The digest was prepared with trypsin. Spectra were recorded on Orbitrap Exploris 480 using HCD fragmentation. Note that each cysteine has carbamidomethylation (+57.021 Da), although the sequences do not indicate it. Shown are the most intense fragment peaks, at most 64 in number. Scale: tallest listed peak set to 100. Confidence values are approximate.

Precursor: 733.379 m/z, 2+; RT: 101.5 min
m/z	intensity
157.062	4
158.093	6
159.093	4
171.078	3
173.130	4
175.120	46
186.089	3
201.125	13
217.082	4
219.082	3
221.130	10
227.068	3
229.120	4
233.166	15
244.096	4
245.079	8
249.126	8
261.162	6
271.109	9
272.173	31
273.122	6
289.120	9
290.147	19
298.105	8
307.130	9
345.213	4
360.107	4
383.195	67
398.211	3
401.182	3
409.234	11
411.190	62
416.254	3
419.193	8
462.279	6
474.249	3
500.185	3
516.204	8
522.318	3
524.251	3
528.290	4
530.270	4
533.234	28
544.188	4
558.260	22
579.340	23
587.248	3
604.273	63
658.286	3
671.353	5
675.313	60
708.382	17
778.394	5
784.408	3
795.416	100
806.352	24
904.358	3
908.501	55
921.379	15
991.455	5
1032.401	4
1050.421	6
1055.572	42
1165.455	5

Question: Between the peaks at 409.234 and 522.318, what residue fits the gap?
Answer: Difference 113.084, in line with leucine or isoleucine (L/I) (residue mass 113.084).

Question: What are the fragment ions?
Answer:
mz,ion
175.120,y(1) +R
272.173,y(2) +P
409.234,y(3) +H
522.318,y(4) +L
579.340,y(5) +G
708.382,y(6) +E
795.416,y(7) +S
398.211,y(7)++
908.501,y(8) +I
1055.572,y(9) +F
528.290,y(9)++
298.105,b(3) +[-17.0265]-QAD
411.190,b(4) +I
558.260,b(5) +F
158.093,y(1)-NH3
778.394,y(7)-NH3
383.195,a(4)
173.130,internal IS-CO
201.125,internal IS
217.082,internal SE
229.120,internal DI
233.166,internal IF-CO
261.162,internal IF

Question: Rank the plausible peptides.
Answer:
#1 [-17.0265]-QADIFISEGLHPR	99%

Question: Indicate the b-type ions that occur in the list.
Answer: b3, b4 and b5.

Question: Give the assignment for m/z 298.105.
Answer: Peak m/z 298.105 -> b(3): the first 3 residues (QAD), charge 1+.